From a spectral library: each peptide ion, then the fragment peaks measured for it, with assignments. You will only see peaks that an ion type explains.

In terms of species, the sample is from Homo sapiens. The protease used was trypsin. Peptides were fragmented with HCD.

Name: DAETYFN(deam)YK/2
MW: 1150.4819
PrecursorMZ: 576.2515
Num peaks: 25
120.082 15 imm F
129.103 26 y1-H2O+
130.087 12 y1-NH3+
136.077 40 imm Y
147.114 19 y1+
159.078 100 a2+
169.062 5 b2-H2O+
187.073 50 b2+
237.125 12 int. TY-CO
263.104 4 int. FN(deam)
265.120 7 int. TY
283.145 8 int. YF-CO
292.167 15 y2-H2O+
310.178 85 y2+
311.142 4 int. YF
316.116 7 b3+
399.154 5 b4-H2O+
407.197 5 y3-H2O+
425.206 18 y3+
527.216 6 int. TYFN(deam)
572.275 22 y4+
735.343 18 y5+
836.388 20 y6+
947.427 6 y7-H2O+
965.429 9 y7+
Match confidence: 99%

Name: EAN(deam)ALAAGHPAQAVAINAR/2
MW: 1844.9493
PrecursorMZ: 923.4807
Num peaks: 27
110.071 6 imm H
141.103 19 int. PA-CO
169.098 12 int. PA
242.150 7 int. AVA
246.157 9 y2+
360.200 6 y3+
369.141 11 b4-H2O+
387.152 9 b4+
482.223 8 b5-H2O+
544.322 9 y5+
571.273 6 b6+
574.323 5 y11++
638.353 6 y13++
673.873 6 y14++
714.429 8 y7+
730.413 6 y15++
765.932 6 y16++
808.398 10 a9+
836.393 10 b9+
842.490 5 y8+
913.525 7 y9+
914.482 5 prec-H2O++
1010.576 100 y10+
1147.633 13 y11+
1204.656 26 y12+
1275.695 23 y13+
1346.734 16 y14+
Match confidence: 99%

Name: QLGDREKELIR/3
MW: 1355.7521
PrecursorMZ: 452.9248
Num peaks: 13
101.071 33 a1+
102.055 28 imm E
112.087 18 imm R-NH3
158.092 15 y1-NH3+
175.119 100 y1+
288.203 17 y2+
401.286 20 y3+
446.920 48 prec-H2O+++
447.256 50 prec-NH3+++
472.290 27 y7++
530.332 27 y4+
549.802 16 y9-NH3++
558.313 87 y9++
Match confidence: 99%

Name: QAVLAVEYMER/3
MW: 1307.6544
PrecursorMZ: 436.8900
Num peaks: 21
136.077 82 imm Y
143.118 22 int. AV-CO
171.113 18 int. AV
175.120 100 y1+
185.129 11 int. LA
200.105 16 b2+
284.199 20 int. AVL
287.138 11 y2-NH3+
299.173 32 b3+
304.163 42 y2+
355.235 19 int. AVLA
394.247 12 b4-H2O+
395.232 32 b4-NH3+
435.204 89 y3+
455.303 12 a5+
465.285 25 b5-H2O+
466.271 21 b5-NH3+
483.294 25 b5+
598.265 96 y4+
709.302 26 y5-H2O+
727.312 41 y5+
Match confidence: 90%